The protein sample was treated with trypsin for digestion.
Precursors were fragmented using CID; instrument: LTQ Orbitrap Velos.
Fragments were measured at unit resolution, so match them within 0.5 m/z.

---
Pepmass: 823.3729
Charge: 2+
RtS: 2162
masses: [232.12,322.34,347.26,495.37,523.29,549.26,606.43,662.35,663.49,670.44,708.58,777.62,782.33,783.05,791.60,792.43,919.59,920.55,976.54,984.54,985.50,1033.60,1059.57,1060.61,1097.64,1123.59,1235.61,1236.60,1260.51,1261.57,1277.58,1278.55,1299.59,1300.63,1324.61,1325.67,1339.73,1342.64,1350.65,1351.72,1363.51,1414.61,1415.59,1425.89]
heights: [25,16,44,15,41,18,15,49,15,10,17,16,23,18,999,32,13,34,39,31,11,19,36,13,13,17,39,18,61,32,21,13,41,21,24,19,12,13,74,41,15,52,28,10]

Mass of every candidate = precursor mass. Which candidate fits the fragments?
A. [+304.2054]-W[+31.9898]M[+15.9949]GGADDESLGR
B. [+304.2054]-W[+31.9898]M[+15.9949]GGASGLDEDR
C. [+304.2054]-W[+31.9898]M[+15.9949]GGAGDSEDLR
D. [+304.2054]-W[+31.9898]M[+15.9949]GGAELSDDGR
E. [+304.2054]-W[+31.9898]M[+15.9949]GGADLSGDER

D
Match counts for b and y ions: 8 for A, 6 for B, 6 for C, 14 for D and 7 for E.

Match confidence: 90%
Fragment ions: y(7) 791.60, b(10) 1414.61, y(6) 662.35, y(3) 347.26, b(1) 523.29, b(9) 1299.59, y(10) 976.54, y(7) M+1 792.43, b(6) 984.54, b(10) M+1 1415.59, y(2) 232.12, b(9) M+1 1300.63, y(5) 549.26, y(6) M+1 663.49, b(6) M+1 985.50